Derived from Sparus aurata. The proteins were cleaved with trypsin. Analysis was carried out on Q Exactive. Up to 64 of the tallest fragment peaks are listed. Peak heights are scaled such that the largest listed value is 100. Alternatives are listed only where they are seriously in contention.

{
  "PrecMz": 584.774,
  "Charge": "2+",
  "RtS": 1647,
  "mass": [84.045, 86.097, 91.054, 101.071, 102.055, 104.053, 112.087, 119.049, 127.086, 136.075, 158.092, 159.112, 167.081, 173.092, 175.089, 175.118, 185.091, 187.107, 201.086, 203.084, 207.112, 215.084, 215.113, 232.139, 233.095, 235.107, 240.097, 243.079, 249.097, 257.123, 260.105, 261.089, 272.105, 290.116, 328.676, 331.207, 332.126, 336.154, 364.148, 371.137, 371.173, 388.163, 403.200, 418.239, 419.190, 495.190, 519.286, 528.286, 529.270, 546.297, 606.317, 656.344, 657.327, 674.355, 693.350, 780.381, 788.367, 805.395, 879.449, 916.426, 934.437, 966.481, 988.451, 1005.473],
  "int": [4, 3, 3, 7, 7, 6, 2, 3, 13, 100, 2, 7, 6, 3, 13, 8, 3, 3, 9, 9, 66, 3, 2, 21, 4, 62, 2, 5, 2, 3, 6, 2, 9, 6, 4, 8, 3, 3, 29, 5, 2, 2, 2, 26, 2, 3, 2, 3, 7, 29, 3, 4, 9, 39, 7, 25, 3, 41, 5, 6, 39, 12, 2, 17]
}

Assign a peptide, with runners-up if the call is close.
YAEMQQSVGR
P(correct): 99%

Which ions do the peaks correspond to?
| m/z | ion |
|---|---|
| 84.045 | immonium E-H2O |
| 101.071 | immonium Q |
| 102.055 | immonium E |
| 104.053 | immonium M |
| 112.087 | immonium R-NH3 |
| 136.075 | immonium Y |
| 158.092 | y1-NH3 |
| 159.112 | int SV-CO |
| 173.092 | int AE-CO |
| 175.118 | y1 |
| 187.107 | int SV |
| 201.086 | int AE |
| 207.112 | a2 |
| 215.113 | y2-NH3 |
| 232.139 | y2 |
| 233.095 | int EM-CO |
| 235.107 | b2 |
| 243.079 | int EM-H2O |
| 257.123 | int QQ |
| 260.105 | int MQ |
| 261.089 | int EM |
| 328.676 | y6-H2O^2 |
| 331.207 | y3 |
| 332.126 | int AEM |
| 336.154 | a3 |
| 364.148 | b3 |
| 388.163 | int MQQ |
| 403.200 | y7^2 |
| 418.239 | y4 |
| 495.190 | b4 |
| 528.286 | y5-H2O |
| 529.270 | y5-NH3 |
| 546.297 | y5 |
| 656.344 | y6-H2O |
| 657.327 | y6-NH3 |
| 674.355 | y6 |
| 788.367 | y7-NH3 |
| 805.395 | y7 |
| 916.426 | y8-H2O |
| 934.437 | y8 |
| 988.451 | y9-NH3 |
| 1005.473 | y9 |

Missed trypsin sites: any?
Count: 0.

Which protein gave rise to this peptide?
Keratin, type II cytoskeletal 8-like (LOC115583920, A0A671XHD7), residues 355 to 364.

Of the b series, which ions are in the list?
b2, b3 and b4.